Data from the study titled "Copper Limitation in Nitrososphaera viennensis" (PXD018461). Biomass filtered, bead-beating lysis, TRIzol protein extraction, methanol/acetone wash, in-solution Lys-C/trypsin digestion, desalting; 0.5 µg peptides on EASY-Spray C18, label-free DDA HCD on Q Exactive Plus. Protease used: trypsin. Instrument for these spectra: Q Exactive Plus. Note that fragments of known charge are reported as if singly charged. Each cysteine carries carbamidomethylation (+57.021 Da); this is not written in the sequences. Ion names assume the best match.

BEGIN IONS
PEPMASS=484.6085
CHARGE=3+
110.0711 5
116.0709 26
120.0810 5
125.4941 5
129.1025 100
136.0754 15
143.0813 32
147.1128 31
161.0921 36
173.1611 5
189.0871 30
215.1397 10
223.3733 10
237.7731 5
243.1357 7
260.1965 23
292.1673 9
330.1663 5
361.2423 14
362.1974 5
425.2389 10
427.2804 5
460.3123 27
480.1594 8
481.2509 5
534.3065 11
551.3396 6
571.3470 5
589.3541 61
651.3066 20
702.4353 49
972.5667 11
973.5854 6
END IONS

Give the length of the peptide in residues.
Its length is 13 residues.

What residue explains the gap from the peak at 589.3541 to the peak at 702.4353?
The observed gap, 113.0812, agrees with the residue mass of leucine or isoleucine (L/I), 113.0841.

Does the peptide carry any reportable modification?
No, none to report.

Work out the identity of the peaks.
y1 at 147.1128 | y2 at 260.1965 | y3 at 361.2423 | y4 at 460.3123 | y5 at 589.3541 | y6 at 702.4353 | y9 at 972.5667 | b2 at 189.0871 | b6 at 651.3066 | y1-H2O at 129.1025 | y5-H2O at 571.3470 | a2 at 161.0921 | internal TL at 215.1397 | internal LE at 243.1357 | internal YK at 292.1673 | internal EVT at 330.1663 | immonium Y at 136.0754

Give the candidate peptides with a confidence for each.
STYKNGVLEVTLK (99%)